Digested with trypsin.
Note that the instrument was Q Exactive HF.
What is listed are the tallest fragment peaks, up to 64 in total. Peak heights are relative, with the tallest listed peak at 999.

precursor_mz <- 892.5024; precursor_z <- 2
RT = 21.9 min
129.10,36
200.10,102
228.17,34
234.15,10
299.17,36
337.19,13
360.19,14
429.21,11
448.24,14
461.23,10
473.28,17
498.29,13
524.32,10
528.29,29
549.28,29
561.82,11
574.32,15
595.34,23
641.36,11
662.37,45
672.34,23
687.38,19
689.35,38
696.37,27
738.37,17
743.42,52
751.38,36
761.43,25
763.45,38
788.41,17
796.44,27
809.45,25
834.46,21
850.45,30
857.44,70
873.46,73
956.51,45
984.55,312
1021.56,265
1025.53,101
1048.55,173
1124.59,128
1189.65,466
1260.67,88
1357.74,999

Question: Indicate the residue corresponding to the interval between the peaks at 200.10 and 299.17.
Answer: The peaks are 99.07 apart, matching valine (V) with residue mass 99.07.

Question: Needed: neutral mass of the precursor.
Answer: It comes to 1782.990 Da, via (m/z − 1.00728) × 2.

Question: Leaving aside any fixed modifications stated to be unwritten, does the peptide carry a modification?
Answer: The answer is no.

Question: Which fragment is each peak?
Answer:
129.10: y1-H2O
200.10: b2
228.17: VK internal
234.15: y2
299.17: b3
337.19: PAPA internal
360.19: PYV internal
429.21: PAPY internal
448.24: y4
473.28: PYVL internal
524.32: b5
528.29: PAPYV internal
549.28: y5
561.82: b11^2
595.34: b6
662.37: y6
689.35: PYVLTD internal
743.42: y14^2
761.43: y7
763.45: b8
1021.56: y9
1189.65: y11
1260.67: y12
1357.74: y13

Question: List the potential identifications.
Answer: AQVKPAPAPYVLTDVSK
Confidence: confident

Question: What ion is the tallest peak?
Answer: The peak at m/z 1357.74 is y13: the last 13 residues (PAPAPYVLTDVSK), charge 1+.

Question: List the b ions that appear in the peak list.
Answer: b2, b3, b5, b6, b8 and b11.

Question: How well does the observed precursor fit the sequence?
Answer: The computed m/z is 892.5013; the error is therefore +1.3 ppm.